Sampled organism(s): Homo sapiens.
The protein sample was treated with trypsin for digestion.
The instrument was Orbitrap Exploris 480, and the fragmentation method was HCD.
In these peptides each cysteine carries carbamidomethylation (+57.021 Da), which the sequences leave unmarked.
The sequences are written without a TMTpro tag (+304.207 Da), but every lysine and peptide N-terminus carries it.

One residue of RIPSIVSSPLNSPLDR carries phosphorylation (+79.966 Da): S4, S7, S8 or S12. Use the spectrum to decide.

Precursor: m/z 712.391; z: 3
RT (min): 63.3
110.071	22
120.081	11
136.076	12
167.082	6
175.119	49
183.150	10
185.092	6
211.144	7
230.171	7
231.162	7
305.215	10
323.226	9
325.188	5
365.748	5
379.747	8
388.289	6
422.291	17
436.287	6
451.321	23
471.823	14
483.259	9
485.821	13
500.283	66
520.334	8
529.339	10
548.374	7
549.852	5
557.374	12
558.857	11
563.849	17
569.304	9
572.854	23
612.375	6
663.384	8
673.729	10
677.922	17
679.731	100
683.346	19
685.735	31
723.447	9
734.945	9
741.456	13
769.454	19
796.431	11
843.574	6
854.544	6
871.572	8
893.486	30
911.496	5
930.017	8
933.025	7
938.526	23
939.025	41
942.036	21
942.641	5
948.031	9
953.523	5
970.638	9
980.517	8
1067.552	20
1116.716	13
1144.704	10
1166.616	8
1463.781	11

The assignment to S12 agrees with b8++ at 572.854, b10++ at 677.922 and b8 at 1144.704, while the assignment to S8 does not. Ion(s) b7++ at 529.339, b8++ at 572.854 and b10++ at 677.922: match for S12, no match for S7. On the basis of b6++ at 485.821, b8++ at 572.854 and b10++ at 677.922, the site that fits is S12, not S4. The answer is S12, corresponding to RIPSIVSSPLNS(+79.97)PLDR.

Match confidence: 99%
Ion assignments: 167.082 = int(PS-H2O) | 175.119 = y1 | 183.150 = int(IP-CO) | 185.092 = int(PS) | 211.144 = int(IP) | 231.162 = b1++ | 305.215 = tag ion | 325.188 = int(PLN) | 379.747 = b4++ | 436.287 = b5++ | 483.259 = y4-NH3 | 485.821 = b6++ | 500.283 = y4 | 520.334 = b7-H2O++ | 529.339 = b7++ | 557.374 = b2-NH3 | 563.849 = b8-H2O++ | 569.304 = y5-H3PO4 | 572.854 = b8++ | 612.375 = b9-H2O++ | 677.922 = b10++ | 679.731 = prec-H3PO4+++ | 683.346 = y6-H3PO4 | 734.945 = b11++ | 741.456 = b4-NH3 | 769.454 = b12-H3PO4++ | 796.431 = y7-H3PO4 | 843.574 = a5 | 854.544 = b5-NH3 | 871.572 = b5 | 893.486 = y8-H3PO4 | 942.641 = a6 | 970.638 = b6 | 980.517 = y9-H3PO4 | 1067.552 = y10-H3PO4 | 1144.704 = b8 | 1166.616 = y11-H3PO4 | 1463.781 = y14-H3PO4